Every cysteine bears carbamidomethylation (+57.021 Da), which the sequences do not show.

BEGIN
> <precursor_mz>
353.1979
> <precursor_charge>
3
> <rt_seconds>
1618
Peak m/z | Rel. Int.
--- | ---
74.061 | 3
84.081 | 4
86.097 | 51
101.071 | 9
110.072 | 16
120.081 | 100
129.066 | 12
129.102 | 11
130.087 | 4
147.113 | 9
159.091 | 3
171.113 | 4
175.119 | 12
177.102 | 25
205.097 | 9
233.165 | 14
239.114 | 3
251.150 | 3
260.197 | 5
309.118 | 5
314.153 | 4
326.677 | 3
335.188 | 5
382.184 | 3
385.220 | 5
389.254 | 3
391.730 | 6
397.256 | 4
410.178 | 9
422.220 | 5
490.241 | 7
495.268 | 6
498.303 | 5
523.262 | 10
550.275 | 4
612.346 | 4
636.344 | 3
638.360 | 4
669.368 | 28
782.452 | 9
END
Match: AGFLGNTHIK, probability 99%
Mods: none
Calculated mass: 1056.5716 Da
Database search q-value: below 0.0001
From protein: Aminotransferase (FRAAL0507, Q0RTB9)
Residues: 215-224
Taxon: Frankia alni
Order not fixed by the main ion series: A1-G2
Matched peaks:
74.061 → y(1)²⁺
84.081 → immonium K-NH3
86.097 → immonium L/I
101.071 → a(2)
110.072 → immonium H
120.081 → immonium F
129.066 → b(2)
129.102 → y(1)-H2O
130.087 → y(1)-NH3
147.113 → y(1)
171.113 → int(LG)
177.102 → int(GF-CO)
205.097 → int(GF)
239.114 → int(TH)
251.150 → int(HI)
260.197 → y(2)
326.677 → y(6)-NH3²⁺
335.188 → y(6)²⁺
391.730 → y(7)²⁺
397.256 → y(3)
410.178 → int(GNTH)
498.303 → y(4)
612.346 → y(5)
669.368 → y(6)
782.452 → y(7)

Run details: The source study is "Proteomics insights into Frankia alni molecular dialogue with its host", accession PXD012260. The specimen is from Frankia alni ACN14a. Enzymatic digestion was performed using trypsin. Tandem mass spectra were obtained on Q Exactive.